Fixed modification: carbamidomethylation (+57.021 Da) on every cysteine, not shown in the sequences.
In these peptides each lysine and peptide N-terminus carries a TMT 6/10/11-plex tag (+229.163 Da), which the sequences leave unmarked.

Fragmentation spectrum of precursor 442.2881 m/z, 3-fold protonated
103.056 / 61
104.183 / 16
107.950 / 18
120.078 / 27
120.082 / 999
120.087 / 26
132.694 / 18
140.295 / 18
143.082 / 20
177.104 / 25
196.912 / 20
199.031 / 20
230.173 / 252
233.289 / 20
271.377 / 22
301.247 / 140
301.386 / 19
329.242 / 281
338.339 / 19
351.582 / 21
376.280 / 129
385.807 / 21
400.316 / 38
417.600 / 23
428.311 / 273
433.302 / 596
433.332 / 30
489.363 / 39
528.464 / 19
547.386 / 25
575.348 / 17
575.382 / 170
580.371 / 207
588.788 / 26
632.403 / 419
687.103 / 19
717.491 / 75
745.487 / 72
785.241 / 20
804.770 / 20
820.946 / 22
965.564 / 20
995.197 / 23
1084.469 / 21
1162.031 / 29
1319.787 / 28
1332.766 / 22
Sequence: VVFGLFGK
Posterior probability: 99%
Modifications: only the fixed ones
Error: +7.9 ppm
Matched intensity: 83%
Bond coverage: 7 of 7
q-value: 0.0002
Precursor neutral mass: 1323.842 Da
Fragment annotation:
| m/z | ion |
|---|---|
| 120.082 | Imm-F |
| 433.302 | y2 |
| 632.403 | b4 |
| 329.242 | b1 |
| 428.311 | b2 |
| 230.173 | cleaved tag |
| 580.371 | y3 |
| 575.382 | b3 |
| 301.247 | a1 |
| 376.280 | y1 |
| 717.491 | a5 |
| 745.487 | b5 |
| 400.316 | a2 |
| 547.386 | a3 |

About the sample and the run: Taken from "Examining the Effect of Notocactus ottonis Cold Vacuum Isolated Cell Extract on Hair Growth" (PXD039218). Conditions of this sample: organism: Mus musculus; material: skin; treatment: vehicle (propylene glycol, ethanol, water); time: 1 week; fraction: 4. Enzyme used for proteolysis: trypsin. Instrument: Q Exactive; fragmentation: HCD.